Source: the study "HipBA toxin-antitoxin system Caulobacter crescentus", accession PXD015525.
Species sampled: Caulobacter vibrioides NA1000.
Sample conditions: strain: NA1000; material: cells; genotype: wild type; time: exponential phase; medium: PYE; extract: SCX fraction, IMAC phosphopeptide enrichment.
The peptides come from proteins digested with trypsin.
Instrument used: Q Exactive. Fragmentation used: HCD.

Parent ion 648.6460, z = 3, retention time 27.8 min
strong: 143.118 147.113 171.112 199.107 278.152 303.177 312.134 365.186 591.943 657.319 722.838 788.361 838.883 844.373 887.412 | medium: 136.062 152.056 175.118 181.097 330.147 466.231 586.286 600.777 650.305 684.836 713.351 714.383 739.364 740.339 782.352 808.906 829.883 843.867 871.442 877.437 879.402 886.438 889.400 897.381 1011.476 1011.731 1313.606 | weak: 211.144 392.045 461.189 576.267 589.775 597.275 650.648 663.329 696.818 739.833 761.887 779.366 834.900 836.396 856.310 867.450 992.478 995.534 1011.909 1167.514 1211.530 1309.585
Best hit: GIPTMMLFRDGQMTSMK (near certain, 99%)
PTMs: none
Monoisotopic mass: 1942.9137 Da
Intensity explained: 69%
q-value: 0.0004
From protein: Thioredoxin (CCNA_03653, A0A0H3CDN9)
Location: 73-89
Neutral mass: 1942.916 Da
Stretches of unproven order: G1-I2, F8-R9, G11-Q12
Fragment ions: 143.118 a2, 147.113 y1, 171.112 b2, 181.097 int(PT-H2O), 199.107 int(PT), 211.144 int(IP), 278.152 y2, 330.147 int(PTM), 365.186 y3, 461.189 int(PTMM), 466.231 y4, 591.943 y15^3+, 597.275 y5, 600.777 y10^2+, 657.319 y11^2+, 722.838 y12^2+, 782.352 y7, 788.361 y13^2+, 829.883 y14-H2O^2+, 838.883 y14^2+, 887.412 y15^2+, 897.381 y8